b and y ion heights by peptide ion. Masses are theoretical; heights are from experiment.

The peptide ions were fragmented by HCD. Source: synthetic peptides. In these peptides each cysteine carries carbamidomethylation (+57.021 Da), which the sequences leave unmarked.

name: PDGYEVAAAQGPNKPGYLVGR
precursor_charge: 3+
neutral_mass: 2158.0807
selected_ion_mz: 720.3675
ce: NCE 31
mz_values: [175.119, 213.087, 232.140, 270.108, 331.209, 381.219, 433.172, 444.293, 445.266, 550.814, 562.214, 579.325, 607.356, 661.283, 664.378, 678.873, 714.391, 732.320, 749.910, 761.430, 799.444, 803.357, 863.965, 874.394, 889.525, 945.497, 974.008, 1002.453, 1031.521, 1100.621, 1157.643, 1285.701, 1356.738, 1427.775, 1498.812]
intensity_values: [8.7, 46.1, 10.7, 42.3, 5.1, 3.6, 17.9, 6.0, 4.5, 10.5, 31.3, 25.2, 3.1, 15.9, 6.5, 22.8, 60.3, 10.4, 87.9, 100.0, 61.1, 9.5, 63.6, 5.8, 8.2, 11.6, 59.4, 3.1, 53.6, 15.4, 27.6, 11.2, 5.6, 4.5, 5.0]
assignment: ["y1", "b2", "y2", "b3", "y3", "y7++", "b4", "y4", "y8++", "y10++", "b5", "y11++", "y5", "b6", "y6", "y13++", "y14++", "b7", "y15++", "y7", "y16++", "b8", "y17++", "b9", "y8", "y18++", "y19++", "b10", "y20++", "y10", "y11", "y12", "y13", "y14", "y15"]

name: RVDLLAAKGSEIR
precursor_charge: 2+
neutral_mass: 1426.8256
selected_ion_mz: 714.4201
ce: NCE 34
mz_values: [175.119, 256.177, 288.203, 371.204, 417.246, 484.288, 504.278, 529.322, 561.299, 570.822, 597.372, 627.364, 636.370, 668.409, 689.394, 739.446, 760.431, 831.468, 867.541, 924.562, 944.552, 1011.595, 1057.636, 1140.637, 1172.663, 1253.721, 1271.732]
intensity_values: [46.2, 6.5, 100.0, 98.3, 2.9, 10.8, 2.3, 2.3, 10.5, 6.3, 10.4, 5.1, 4.5, 12.2, 9.0, 18.4, 11.8, 20.1, 10.7, 1.6, 16.5, 1.7, 71.3, 55.0, 14.1, 9.3, 17.4]
assignment: ["y1", "b2", "y2", "b3", "y3", "b4", "y4", "y10++", "y5", "b11++", "b5", "b12++", "y12++", "b6", "y6", "b7", "y7", "y8", "b8", "b9", "y9", "b10", "y10", "b11", "y11", "b12", "y12"]

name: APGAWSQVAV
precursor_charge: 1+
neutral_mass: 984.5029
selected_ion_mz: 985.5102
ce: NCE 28
mz_values: [169.097, 189.123, 226.119, 288.192, 297.156, 416.250, 483.235, 503.282, 570.267, 689.362, 698.326, 797.394, 817.420, 868.431, 914.473]
intensity_values: [2.3, 1.3, 13.3, 1.6, 15.3, 3.7, 49.8, 2.1, 15.3, 4.7, 51.1, 100.0, 1.1, 39.3, 12.2]
assignment: ["b2", "y2", "b3", "y3", "b4", "y4", "b5", "y5", "b6", "y6", "b7", "b8", "y8", "b9", "y9"]

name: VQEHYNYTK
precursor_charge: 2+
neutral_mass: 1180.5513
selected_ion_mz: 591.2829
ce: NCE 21
mz_values: [147.113, 228.134, 248.160, 357.177, 477.719, 494.236, 518.230, 525.267, 541.749, 657.299, 688.330, 771.342, 825.389, 934.405, 954.432, 1035.453]
intensity_values: [19.8, 57.5, 8.9, 15.9, 17.0, 15.2, 5.5, 13.8, 39.6, 6.6, 22.0, 8.4, 33.0, 13.4, 100.0, 21.5]
assignment: ["y1", "b2", "y2", "b3", "y7++", "b4", "b8++", "y4", "y8++", "b5", "y5", "b6", "y6", "b7", "y7", "b8"]

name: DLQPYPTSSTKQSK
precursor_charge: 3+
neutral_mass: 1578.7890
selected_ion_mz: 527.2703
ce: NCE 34
mz_values: [147.113, 229.118, 234.145, 357.177, 362.203, 383.209, 433.733, 482.259, 490.298, 563.791, 591.346, 612.317, 678.378, 765.410, 866.458, 963.511, 1126.574]
intensity_values: [32.2, 34.6, 5.6, 9.8, 4.2, 2.8, 6.9, 100.0, 4.2, 19.2, 3.9, 19.9, 5.1, 14.0, 9.9, 47.6, 2.5]
assignment: ["y1", "b2", "y2", "b3", "y3", "y7++", "y8++", "y9++", "y4", "y10++", "y5", "y11++", "y6", "y7", "y8", "y9", "y10"]

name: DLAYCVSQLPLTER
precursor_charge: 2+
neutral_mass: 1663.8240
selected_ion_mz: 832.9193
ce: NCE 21
mz_values: [175.119, 229.118, 300.155, 304.162, 405.209, 463.219, 518.293, 601.814, 615.346, 623.249, 683.345, 718.864, 722.318, 728.430, 775.406, 809.350, 856.489, 937.408, 943.521, 1042.589, 1050.492, 1147.545, 1202.620, 1260.629, 1361.677, 1365.683, 1436.720, 1490.720]
intensity_values: [4.5, 11.9, 35.1, 5.8, 9.5, 14.9, 2.8, 9.0, 100.0, 12.3, 34.0, 12.3, 23.0, 36.9, 0.8, 5.8, 15.1, 11.0, 67.2, 29.0, 38.6, 1.0, 38.0, 2.2, 1.4, 10.8, 1.9, 0.7]
assignment: ["y1", "b2", "b3", "y2", "y3", "b4", "y4", "y10++", "y5", "b5", "y11++", "y12++", "b6", "y6", "y13++", "b7", "y7", "b8", "y8", "y9", "b9", "b10", "y10", "b11", "b12", "y11", "y12", "b13"]

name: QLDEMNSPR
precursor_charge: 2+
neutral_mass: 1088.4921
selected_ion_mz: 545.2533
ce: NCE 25
mz_values: [175.119, 242.150, 272.172, 357.177, 359.204, 424.682, 473.247, 604.287, 733.330, 848.357, 961.441]
intensity_values: [17.2, 21.5, 32.8, 3.8, 41.4, 4.1, 76.3, 62.3, 31.4, 100.0, 9.7]
assignment: ["y1", "b2", "y2", "b3", "y3", "y7++", "y4", "y5", "y6", "y7", "y8"]

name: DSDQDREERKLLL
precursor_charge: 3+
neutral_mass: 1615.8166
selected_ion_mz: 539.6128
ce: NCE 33
mz_values: [132.102, 203.066, 245.186, 318.093, 321.737, 386.258, 446.152, 450.779, 486.365, 528.830, 561.179, 566.237, 586.343, 630.284, 650.373, 686.826, 707.886, 717.280, 743.368, 751.402, 771.509, 846.322, 900.551, 975.365]
intensity_values: [91.2, 46.2, 29.6, 6.7, 8.4, 34.6, 2.2, 1.7, 1.9, 51.0, 3.4, 5.0, 20.1, 29.1, 46.0, 39.7, 100.0, 1.3, 52.9, 37.8, 1.3, 7.5, 1.2, 1.8]
assignment: ["y1", "b2", "y2", "b3", "y5++", "y6++", "b4", "y7++", "y4", "y8++", "b5", "b9++", "y9++", "b10++", "y10++", "b11++", "y11++", "b6", "b12++", "y12++", "y6", "b7", "y7", "b8"]

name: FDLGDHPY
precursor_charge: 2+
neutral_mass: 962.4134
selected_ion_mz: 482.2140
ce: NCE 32
mz_values: [263.103, 279.134, 351.166, 416.193, 531.220, 588.241, 685.294, 701.325, 816.352]
intensity_values: [75.2, 76.7, 2.8, 20.2, 6.7, 65.8, 2.6, 100.0, 66.4]
assignment: ["b2", "y2", "y6++", "y3", "y4", "y5", "b6", "y6", "y7"]